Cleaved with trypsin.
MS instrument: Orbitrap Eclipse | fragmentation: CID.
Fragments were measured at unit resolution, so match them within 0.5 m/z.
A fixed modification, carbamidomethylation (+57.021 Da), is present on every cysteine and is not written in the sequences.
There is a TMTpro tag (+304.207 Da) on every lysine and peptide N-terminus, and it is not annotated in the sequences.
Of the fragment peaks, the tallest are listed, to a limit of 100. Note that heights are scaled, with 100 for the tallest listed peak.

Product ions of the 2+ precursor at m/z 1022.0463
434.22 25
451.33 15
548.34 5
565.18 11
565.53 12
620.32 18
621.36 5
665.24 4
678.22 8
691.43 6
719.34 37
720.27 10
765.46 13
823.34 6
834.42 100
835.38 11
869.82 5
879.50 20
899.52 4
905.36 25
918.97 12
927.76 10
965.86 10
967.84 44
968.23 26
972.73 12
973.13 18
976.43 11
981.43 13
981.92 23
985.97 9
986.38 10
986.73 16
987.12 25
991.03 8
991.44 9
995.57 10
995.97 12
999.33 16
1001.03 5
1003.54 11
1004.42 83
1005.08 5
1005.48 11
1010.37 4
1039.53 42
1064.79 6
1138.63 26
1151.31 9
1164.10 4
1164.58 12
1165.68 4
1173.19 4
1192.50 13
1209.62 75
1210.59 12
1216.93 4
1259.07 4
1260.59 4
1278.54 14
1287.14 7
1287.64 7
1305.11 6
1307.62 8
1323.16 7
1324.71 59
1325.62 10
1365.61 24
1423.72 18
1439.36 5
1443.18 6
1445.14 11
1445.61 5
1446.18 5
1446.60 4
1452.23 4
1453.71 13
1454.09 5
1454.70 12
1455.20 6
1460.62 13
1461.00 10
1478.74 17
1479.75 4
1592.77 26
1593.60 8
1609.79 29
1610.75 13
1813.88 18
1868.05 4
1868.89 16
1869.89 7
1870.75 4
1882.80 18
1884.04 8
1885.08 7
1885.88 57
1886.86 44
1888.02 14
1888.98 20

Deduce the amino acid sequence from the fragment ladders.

The precursor sits at m/z 1022.0463 with charge 2+, so the neutral mass is 2042.078 Da.

y ladder, read from the C-terminal end, beginning with water plus a proton (19.018):
y1 451.33: +432.31 = K(+304.21)
y ion 765.46: +314.13 = a mass that would fit Q + W
y ion 879.50: +114.04 = N
y ion 1039.53: +160.03 = C(+57.02)
y ion 1138.63: +99.10 = V
y ion 1209.62: +70.99 = A
y ion 1324.71: +115.09 = D
y ion 1423.72: +99.01 = V
y ion 1609.79: +186.07 = W
From the last y ion up to MH+: 433.30 = E with the terminal +304.21

b ladder, read from the N-terminal end, beginning with a proton (1.007):
b1 434.22: +433.21 = E with the terminal +304.21
b2 620.32: +186.10 = W
b3 719.34: +99.02 = V
b4 834.42: +115.08 = D
b5 905.36: +70.94 = A
b6 1004.42: +99.06 = V
b7 1164.58: +160.16 = C(+57.02)
b8 1278.54: +113.96 = N
b9 1365.61: +87.07 = S
b10 1478.74: +113.13 = L/I
b11 1592.77: +114.03 = N
Delta (MH+ - H2O - last b): 432.30 = K(+304.21)

The peptide EWVDAVCNSINK is the match, with a theoretical mass of 2042.075 Da. The ladders do not distinguish L from I.

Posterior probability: 0.99
Ion assignments: [(451.33, "y1"), (765.46, "y4"), (879.50, "y5"), (1039.53, "y6"), (1138.63, "y7"), (1209.62, "y8"), (1324.71, "y9"), (1423.72, "y10"), (1609.79, "y11"), (434.22, "b1"), (620.32, "b2"), (719.34, "b3"), (834.42, "b4"), (905.36, "b5"), (1004.42, "b6"), (1164.58, "b7"), (1278.54, "b8"), (1365.61, "b9"), (1478.74, "b10"), (1592.77, "b11"), (548.34, "y2-NH3"), (1307.62, "y9-NH3"), (1260.59, "b8-H2O"), (1460.62, "b10-H2O"), (691.43, "a3"), (621.36, "b2 isotope"), (720.27, "b3 isotope"), (835.38, "b4 isotope"), (1165.68, "b7 isotope"), (1210.59, "y8 isotope"), (1325.62, "y9 isotope"), (1479.75, "b10 isotope"), (1593.60, "b11 isotope"), (1610.75, "y11 isotope")]